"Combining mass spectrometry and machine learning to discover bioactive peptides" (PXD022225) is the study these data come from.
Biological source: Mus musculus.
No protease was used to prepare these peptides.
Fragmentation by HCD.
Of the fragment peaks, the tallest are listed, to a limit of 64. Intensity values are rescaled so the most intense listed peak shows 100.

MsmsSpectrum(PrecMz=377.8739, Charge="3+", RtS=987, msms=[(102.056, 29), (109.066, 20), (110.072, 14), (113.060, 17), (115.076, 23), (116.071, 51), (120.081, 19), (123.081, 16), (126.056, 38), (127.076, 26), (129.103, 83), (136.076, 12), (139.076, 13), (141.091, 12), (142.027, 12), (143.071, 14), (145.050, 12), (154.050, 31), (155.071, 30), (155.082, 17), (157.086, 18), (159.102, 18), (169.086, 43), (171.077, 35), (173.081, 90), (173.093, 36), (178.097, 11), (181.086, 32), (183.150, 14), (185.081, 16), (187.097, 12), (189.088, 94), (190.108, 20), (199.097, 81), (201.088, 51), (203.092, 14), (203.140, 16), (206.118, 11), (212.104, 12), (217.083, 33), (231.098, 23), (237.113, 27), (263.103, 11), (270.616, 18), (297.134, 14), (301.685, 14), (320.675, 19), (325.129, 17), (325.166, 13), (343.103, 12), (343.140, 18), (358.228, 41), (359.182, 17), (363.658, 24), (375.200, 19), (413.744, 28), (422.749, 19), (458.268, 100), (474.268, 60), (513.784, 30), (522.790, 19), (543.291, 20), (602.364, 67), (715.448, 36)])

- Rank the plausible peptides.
  1. SEAEIKVREA (0.99)

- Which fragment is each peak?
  {"458.27": "y8++", "189.09": "a2", "602.36": "y5", "474.27": "y4", "201.09": "y2-H2O", "358.23": "y6++", "715.45": "y6", "217.08": "b2", "513.78": "y9-H2O++", "102.06": "imm E", "413.74": "y7-H2O++", "422.75": "y7++", "375.20": "y3", "522.79": "y9++", "301.69": "y5++"}

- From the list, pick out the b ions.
  b2.

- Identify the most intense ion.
  m/z 458.268: y8++, the last 8 residues (AEIKVREA), charge 2+.

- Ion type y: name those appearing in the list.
  y3, y4, y5, y6, y7, y8 and y9.

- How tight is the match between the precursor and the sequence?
  The m/z should be 377.8717 in theory, so the error is +5.9 ppm.